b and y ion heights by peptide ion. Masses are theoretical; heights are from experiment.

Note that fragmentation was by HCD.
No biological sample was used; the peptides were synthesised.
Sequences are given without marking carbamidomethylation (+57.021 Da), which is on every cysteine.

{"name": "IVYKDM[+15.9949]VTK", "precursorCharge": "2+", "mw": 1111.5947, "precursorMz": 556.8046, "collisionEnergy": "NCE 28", "mz": [147.113, 213.160, 248.160, 347.229, 369.197, 376.223, 450.728, 483.752, 494.264, 500.263, 609.291, 619.345, 737.386, 766.380, 865.449, 900.450, 966.496, 999.518], "rel": [9, 42, 9, 1, 2, 3, 65, 2, 7, 39, 19, 4, 22, 2, 5, 100, 4, 12], "ion": ["y1", "b2", "y2", "y3", "y6(2+)", "b3", "y7(2+)", "b8(2+)", "y4", "y8(2+)", "y5", "b5", "y6", "b6", "b7", "y7", "b8", "y8"]}

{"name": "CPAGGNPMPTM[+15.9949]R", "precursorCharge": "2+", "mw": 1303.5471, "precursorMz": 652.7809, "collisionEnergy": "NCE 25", "mz": [175.119, 258.091, 322.154, 329.128, 374.678, 386.149, 443.171, 520.255, 524.239, 557.214, 572.766, 748.348, 785.307, 862.391, 919.412, 976.434, 1047.471], "rel": [9, 4, 3, 28, 8, 7, 3, 100, 7, 32, 29, 70, 16, 11, 11, 28, 13], "ion": ["y1", "b2", "y2", "b3", "y6(2+)", "b4", "b5", "y4", "y10(2+)", "b6", "y11(2+)", "y6", "b8", "y7", "y8", "y9", "y10"]}

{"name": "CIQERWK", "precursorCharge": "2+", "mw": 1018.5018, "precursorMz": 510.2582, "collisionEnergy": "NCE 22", "mz": [147.113, 274.122, 333.192, 373.701, 402.181, 430.243, 437.205, 489.293, 531.223, 618.336, 687.324, 746.394, 873.404], "rel": [14, 34, 5, 6, 6, 5, 4, 24, 5, 23, 6, 100, 19], "ion": ["y1", "b2", "y2", "y5(2+)", "b3", "y6(2+)", "b6(2+)", "y3", "b4", "y4", "b5", "y5", "b6"]}

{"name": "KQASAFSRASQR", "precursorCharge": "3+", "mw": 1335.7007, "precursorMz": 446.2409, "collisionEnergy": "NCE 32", "mz": [175.119, 257.161, 352.694, 390.210, 426.228, 461.247, 461.746, 486.267, 505.262, 540.781, 604.810], "rel": [9, 2, 1, 2, 4, 4, 3, 1, 17, 86, 100], "ion": ["y1", "b2", "y6(2+)", "y3", "y7(2+)", "y4", "y8(2+)", "b5", "y9(2+)", "y10(2+)", "y11(2+)"]}

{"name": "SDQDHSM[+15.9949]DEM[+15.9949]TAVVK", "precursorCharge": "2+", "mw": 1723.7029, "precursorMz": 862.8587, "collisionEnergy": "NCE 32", "mz": [147.113, 203.066, 246.181, 345.250, 416.287, 446.152, 517.334, 531.177, 583.211, 604.695, 640.286, 655.219, 664.370, 670.243, 690.738, 697.800, 740.272, 761.829, 793.412, 817.278, 908.439, 932.305, 1055.475, 1061.348, 1142.507, 1380.468, 1479.536, 1578.605], "rel": [46, 7, 100, 31, 21, 6, 6, 10, 38, 15, 28, 25, 8, 20, 15, 21, 6, 13, 11, 10, 7, 15, 7, 23, 10, 23, 20, 8], "ion": ["y1", "b2", "y2", "y3", "y4", "b4", "y5", "b9(2+)", "b5", "b10(2+)", "y11(2+)", "b11(2+)", "y6", "b6", "b12(2+)", "y12(2+)", "b13(2+)", "y13(2+)", "y7", "b7", "y8", "b8", "y9", "b9", "y10", "b12", "b13", "b14"]}

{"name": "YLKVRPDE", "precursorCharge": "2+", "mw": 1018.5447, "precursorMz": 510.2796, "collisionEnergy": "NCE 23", "mz": [277.155, 360.140, 372.206, 405.250, 428.748, 436.753, 504.318, 516.241, 615.310, 660.419, 743.405, 856.489], "rel": [32, 9, 61, 5, 27, 32, 10, 13, 59, 6, 100, 10], "ion": ["b2", "y3", "y6(2+)", "b3", "y7(2+)", "b7(2+)", "b4", "y4", "y5", "b5", "y6", "y7"]}

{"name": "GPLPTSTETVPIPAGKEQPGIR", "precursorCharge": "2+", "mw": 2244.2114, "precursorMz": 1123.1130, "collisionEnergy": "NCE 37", "mz": [155.081, 175.119, 268.166, 442.277, 570.336, 884.495, 955.532, 1052.585, 1165.669, 1262.722, 1361.790, 1462.838, 1591.880, 1692.928, 1978.060], "rel": [12, 3, 4, 12, 10, 4, 3, 35, 5, 100, 11, 12, 10, 4, 4], "ion": ["b2", "y1", "b3", "y4", "y5", "y8", "y9", "y10", "y11", "y12", "y13", "y14", "y15", "y16", "y19"]}